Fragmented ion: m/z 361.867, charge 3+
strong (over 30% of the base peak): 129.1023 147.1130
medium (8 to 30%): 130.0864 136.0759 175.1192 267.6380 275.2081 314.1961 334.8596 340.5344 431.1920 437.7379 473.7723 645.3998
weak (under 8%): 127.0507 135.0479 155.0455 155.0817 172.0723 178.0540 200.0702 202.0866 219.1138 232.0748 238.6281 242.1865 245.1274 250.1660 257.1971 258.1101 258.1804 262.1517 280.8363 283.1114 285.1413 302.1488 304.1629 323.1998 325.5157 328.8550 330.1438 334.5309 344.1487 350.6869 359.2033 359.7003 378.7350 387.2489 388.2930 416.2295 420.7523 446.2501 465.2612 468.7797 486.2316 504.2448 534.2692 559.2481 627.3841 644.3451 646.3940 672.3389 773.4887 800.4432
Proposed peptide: M[+15.9949]YKEQIKK
Estimated probability: 99%
Chemical formula: C48H82N12O14S; Calculated monoisotopic mass: 1082.5794 Da; Explained intensity: 55%
Interpreted peaks:
147.1130,y1 +K
275.2081,y2 +K
388.2930,y3 +I
645.3998,y5 +EQ
323.1998,y5^2
773.4887,y6 +K
387.2489,y6^2
468.7797,y7^2 +Y
129.1023,y1-18
130.0864,y1-17
257.1971,y2-18
258.1804,y2-17
250.1660,y4-17^2
627.3841,y5-18
314.1961,y5-18^2
378.7350,y6-17^2
504.2448,b4-64
283.1114,a2
340.5344,p-64^3
136.0759,Imm-Y

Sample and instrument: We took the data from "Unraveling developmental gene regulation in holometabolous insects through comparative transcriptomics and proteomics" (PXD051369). The sample was sourced from Bombyx mori. Recorded for this sample: material: whole animal; time: egg, freshly laid (white); stage: egg. Peptides were generated by digestion with trypsin. Run on Orbitrap Exploris 480, fragmented with HCD.